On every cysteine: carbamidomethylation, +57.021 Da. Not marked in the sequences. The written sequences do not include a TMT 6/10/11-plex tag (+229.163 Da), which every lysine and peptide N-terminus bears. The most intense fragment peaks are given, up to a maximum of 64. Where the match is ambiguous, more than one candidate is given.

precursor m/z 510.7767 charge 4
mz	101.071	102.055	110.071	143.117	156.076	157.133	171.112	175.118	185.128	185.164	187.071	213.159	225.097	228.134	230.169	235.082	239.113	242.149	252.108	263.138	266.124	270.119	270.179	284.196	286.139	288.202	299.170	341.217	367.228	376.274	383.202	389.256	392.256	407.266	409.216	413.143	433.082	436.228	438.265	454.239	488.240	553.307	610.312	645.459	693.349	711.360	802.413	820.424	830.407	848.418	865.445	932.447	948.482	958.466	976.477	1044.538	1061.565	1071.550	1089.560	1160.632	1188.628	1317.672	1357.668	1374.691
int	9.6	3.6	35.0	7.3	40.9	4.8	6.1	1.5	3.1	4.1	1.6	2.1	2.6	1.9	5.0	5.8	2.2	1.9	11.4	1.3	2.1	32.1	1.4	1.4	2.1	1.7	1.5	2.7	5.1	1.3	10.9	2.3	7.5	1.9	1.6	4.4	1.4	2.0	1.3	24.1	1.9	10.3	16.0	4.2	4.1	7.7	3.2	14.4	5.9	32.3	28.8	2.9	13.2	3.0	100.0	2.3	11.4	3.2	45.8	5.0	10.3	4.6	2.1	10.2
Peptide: HAGDTHQLVEGLVAINH
Confidence: firm
Mods: only the fixed ones
Theoretical neutral mass: 2039.0751 Da
From protein: Uncharacterized protein (NEMVEDRAFT_v1g370, A7SXE4)
Precursor neutral mass: 2039.078 Da
Cleavage: one end was not made by the enzyme
Peaks accounted for: 101.07 is imm Q, 102.06 is imm E, 110.07 is imm H, 143.12 is int(GL-CO), 156.08 is y1, 157.13 is int(AI-CO), 171.11 is int(GL), 185.13 is int(AI), 185.16 is int(LV-CO), 187.07 is int(EG), 213.16 is int(LV), 228.13 is int(IN), 230.17 is tag ion, 239.11 is int(TH), 242.15 is int(QL), 252.11 is y2-H2O, 266.12 is int(HQ), 270.12 is y2, 270.18 is int(GLV), 284.20 is int(LVA), 286.14 is int(VEG), 299.17 is int(AIN), 341.22 is int(QLV), 367.23 is b1, 383.20 is y3, 436.23 is y4-H2O, 438.27 is b2, 454.24 is y4, 553.31 is y5, 610.31 is b4, 693.35 is b5-H2O, 711.36 is b5, 820.42 is a6, 830.41 is b6-H2O, 848.42 is b6, 948.48 is a7, 958.47 is b7-H2O, 976.48 is b7, 1061.57 is a8, 1071.55 is b8-H2O, 1089.56 is b8, 1160.63 is a9, 1188.63 is b9, 1317.67 is b10, 1357.67 is b11-NH3, 1374.69 is b11

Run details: Derived from Nematostella vectensis. The sample: material: decellularized mesoglea (extracellular matrix). Digestion: trypsin. Mass spectrometer: Q Exactive.